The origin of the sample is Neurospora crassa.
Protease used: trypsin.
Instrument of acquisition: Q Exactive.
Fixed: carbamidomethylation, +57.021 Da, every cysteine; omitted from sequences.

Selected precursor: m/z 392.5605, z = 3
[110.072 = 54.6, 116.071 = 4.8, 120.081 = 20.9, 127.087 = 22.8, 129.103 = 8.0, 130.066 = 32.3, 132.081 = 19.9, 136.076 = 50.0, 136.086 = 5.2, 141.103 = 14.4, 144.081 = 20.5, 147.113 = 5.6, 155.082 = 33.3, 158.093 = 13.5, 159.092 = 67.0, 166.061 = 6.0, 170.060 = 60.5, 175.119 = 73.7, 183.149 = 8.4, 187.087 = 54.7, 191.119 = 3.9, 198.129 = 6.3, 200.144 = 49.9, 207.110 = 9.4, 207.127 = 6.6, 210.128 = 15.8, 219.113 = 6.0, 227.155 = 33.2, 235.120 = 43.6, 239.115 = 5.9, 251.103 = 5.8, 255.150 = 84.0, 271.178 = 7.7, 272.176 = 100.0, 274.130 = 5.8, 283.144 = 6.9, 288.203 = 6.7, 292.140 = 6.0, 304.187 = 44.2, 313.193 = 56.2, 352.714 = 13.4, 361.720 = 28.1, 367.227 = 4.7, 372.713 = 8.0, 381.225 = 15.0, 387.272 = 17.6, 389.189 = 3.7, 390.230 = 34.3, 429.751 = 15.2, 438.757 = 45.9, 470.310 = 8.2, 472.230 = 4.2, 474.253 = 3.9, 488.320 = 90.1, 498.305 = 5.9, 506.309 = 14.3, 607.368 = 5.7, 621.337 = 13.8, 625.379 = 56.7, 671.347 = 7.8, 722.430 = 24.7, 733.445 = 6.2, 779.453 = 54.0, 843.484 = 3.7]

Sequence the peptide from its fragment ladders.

Charge 3+ and m/z 392.5605 put the neutral mass of the precursor at 1174.660 Da.

The y ladder begins at 19.018 (water plus a proton) and is read from the C-terminus:
y1 175.119: +156.101 = R
y2 288.203: +113.084 = L/I
y3 387.272: +99.069 = V
y4 488.320: +101.048 = T
y5 625.379: +137.059 = H
y6 722.430: +97.051 = P
y7 779.453: +57.023 = G
Difference between MH+ and the last y ion: 396.21 = a gap of unknown composition

These steps get as far as [396.21]GPHTVLR, leaving the gaps open. L is written for L/I.

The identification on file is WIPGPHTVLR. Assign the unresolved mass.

WIP weighs 396.216, for the gap of 396.21.
Total: 1174.661 Da calculated, 1174.660 Da from the precursor.

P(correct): 0.99
Marked peaks: [(272.176, "a2"), (488.320, "y4"), (175.119, "y1"), (159.092, "imm. W"), (625.379, "y5"), (313.193, "y5^2"), (110.072, "imm. H"), (779.453, "y7"), (438.757, "y8^2"), (304.187, "y5-18^2"), (235.120, "internal PH"), (390.230, "y7^2"), (155.082, "internal PG"), (361.720, "y6^2"), (722.430, "y6"), (127.087, "internal PG-28"), (387.272, "y3"), (429.751, "y8-18^2"), (381.225, "y7-18^2"), (158.093, "y1-17"), (352.714, "y6-18^2"), (470.310, "y4-18"), (271.178, "y2-17"), (288.203, "y2"), (292.140, "internal GPH"), (239.115, "internal HT"), (607.368, "y5-18")]